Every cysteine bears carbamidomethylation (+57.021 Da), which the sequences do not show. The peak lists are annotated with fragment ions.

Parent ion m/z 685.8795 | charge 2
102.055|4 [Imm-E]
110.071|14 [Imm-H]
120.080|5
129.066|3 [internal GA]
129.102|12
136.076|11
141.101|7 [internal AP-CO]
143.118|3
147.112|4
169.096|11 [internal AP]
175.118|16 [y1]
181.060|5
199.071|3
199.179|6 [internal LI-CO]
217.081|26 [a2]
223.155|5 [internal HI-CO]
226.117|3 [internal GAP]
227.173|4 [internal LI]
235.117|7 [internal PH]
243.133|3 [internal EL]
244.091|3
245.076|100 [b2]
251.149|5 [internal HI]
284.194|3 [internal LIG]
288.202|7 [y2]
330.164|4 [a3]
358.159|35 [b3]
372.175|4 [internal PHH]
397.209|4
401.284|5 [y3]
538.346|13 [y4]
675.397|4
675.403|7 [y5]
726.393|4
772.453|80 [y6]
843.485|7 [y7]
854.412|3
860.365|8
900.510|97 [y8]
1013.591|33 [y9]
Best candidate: DELIGAPHHILR
Estimated confidence: 0.99
Other possibilities: n/a
PTMs: none
Molecular formula: C61H99N19O17
Monoisotopic mass: 1369.7466 Da
Mass error: -1.6 ppm
Matched intensity: 88%
Backbone bonds with an ion: 10 of 11
Residues the ladder does not order: D1-E2

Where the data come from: Cleavage enzyme: trypsin. Spectra were acquired on Q Exactive. Multiply charged fragments may be listed at their singly charged m/z, since the data were charge-deconvoluted.